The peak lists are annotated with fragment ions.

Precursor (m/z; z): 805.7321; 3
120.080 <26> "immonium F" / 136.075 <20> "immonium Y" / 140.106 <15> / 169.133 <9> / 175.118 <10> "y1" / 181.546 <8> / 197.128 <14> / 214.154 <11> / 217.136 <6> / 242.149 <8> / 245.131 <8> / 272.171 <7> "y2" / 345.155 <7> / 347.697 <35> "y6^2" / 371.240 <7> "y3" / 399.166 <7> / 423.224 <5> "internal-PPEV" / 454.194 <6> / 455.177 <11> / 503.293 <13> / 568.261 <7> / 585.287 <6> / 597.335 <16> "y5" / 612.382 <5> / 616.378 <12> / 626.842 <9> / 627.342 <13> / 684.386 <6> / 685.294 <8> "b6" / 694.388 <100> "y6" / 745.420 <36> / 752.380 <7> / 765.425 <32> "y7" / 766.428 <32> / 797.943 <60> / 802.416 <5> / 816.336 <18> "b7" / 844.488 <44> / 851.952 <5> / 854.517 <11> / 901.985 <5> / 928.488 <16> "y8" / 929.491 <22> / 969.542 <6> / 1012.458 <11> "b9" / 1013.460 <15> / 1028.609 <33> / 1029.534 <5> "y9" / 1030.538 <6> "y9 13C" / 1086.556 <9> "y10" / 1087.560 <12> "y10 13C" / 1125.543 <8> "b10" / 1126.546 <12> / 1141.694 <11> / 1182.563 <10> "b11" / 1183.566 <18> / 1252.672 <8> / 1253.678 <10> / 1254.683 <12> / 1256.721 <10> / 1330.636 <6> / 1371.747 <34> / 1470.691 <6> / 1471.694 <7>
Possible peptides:
1. LN(+0.98)DGHFMPVLGFGTYAPPEVPR - high, 95%
Mods: deamidation on N2; Backbone bonds with an ion: 14 of 21

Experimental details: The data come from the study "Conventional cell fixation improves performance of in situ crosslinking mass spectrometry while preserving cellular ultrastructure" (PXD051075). The study covers Escherichia coli and Homo sapiens. Sample conditions: strain: A549; material: cells; treatment: 4% formaldehyde fixation; dose: 1 mM labeling reagent; time: 30 min labeling; medium: Ham's F-12K with 10% FBS. The enzyme used for digestion was trypsin. The spectra come from Orbitrap Eclipse, and fragmentation was by HCD.